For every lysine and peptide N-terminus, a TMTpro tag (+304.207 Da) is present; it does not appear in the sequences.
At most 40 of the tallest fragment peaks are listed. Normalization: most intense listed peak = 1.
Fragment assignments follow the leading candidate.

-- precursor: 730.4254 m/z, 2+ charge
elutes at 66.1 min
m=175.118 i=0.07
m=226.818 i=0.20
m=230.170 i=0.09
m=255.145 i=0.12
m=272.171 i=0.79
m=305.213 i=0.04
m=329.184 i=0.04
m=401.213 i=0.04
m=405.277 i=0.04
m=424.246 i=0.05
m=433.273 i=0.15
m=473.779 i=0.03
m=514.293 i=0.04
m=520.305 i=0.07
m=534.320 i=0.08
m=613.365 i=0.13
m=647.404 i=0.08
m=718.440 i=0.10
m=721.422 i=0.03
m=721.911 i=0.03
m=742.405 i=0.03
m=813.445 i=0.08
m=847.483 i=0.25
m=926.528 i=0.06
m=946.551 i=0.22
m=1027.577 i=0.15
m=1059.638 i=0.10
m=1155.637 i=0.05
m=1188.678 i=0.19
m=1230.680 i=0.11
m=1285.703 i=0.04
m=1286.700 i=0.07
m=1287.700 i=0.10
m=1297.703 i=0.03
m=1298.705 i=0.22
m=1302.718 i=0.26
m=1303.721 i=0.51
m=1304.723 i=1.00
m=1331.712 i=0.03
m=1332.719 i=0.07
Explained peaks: y1 175.118, y2 272.171, y3 401.213, y4 514.293, y5 613.365, y6 742.405, y7 813.445, y8 926.528, y9 1027.577, b1 433.273, b2 534.320, b3 647.404, b4 718.440, b5 847.483, b6 946.551, b7 1059.638, b8 1188.678, y2-NH3 255.145, a1 405.277, parent-H2O++ 721.422, parent-NH3++ 721.911, cleaved tag 305.213
Candidate: QTLAEVIEPR
Confidence: 99%
Next best: none found
Molecular formula: C58[13C]7H111N15[15N]2O20
Monoisotopic mass: 1458.8367 Da
Mass error: -0.3 ppm
Cleavages seen: 9 of 9
Precursor neutral mass: 1458.836 Da

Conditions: Proteins were proteolysed with trypsin. Instrument: Orbitrap Fusion Lumos.